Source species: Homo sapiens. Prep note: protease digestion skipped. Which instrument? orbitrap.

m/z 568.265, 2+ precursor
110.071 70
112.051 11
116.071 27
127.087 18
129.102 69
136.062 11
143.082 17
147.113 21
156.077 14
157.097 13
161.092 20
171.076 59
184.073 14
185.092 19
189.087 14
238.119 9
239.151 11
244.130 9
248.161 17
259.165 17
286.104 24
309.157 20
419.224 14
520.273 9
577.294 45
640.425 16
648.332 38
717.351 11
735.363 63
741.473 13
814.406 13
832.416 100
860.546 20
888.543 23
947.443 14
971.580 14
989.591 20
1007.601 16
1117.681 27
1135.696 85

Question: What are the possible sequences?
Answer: {"STDPSAGTGSQK": "99%"}

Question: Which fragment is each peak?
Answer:
129.102 y(1)-H2O
147.113 y(1)
157.097 PS-CO internal
161.092 a(2)
171.076 b(2)-H2O
185.092 PS internal
189.087 b(2)
286.104 b(3)-H2O
419.224 y(4)
520.273 y(5)
577.294 y(6)
648.332 y(7)
717.351 y(8)-H2O
735.363 y(8)
814.406 y(9)-H2O
832.416 y(9)
947.443 y(10)